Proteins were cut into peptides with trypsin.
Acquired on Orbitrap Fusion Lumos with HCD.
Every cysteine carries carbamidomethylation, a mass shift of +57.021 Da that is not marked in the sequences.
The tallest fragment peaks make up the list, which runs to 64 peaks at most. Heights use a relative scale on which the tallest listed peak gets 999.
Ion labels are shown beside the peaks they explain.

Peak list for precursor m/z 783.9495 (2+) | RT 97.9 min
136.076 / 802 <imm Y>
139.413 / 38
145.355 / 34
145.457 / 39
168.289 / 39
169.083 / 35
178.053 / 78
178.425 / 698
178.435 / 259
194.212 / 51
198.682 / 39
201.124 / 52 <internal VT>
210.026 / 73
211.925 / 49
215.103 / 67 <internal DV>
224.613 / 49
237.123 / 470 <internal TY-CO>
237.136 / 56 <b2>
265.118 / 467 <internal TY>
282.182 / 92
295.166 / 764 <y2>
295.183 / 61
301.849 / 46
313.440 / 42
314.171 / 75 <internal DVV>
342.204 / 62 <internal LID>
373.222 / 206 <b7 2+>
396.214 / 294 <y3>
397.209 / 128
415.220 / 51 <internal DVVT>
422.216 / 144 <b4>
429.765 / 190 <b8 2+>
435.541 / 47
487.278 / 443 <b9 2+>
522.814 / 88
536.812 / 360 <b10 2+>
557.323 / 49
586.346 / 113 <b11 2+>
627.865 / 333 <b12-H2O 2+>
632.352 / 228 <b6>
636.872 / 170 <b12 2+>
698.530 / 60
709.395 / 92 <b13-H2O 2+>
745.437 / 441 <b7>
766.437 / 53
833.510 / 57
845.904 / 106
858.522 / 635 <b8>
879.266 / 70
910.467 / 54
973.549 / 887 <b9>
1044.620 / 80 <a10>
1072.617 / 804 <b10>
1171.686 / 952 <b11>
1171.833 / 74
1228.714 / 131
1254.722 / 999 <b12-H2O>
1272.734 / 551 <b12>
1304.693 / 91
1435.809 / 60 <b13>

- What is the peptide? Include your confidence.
    VHANPLLIDVVTYL (confident)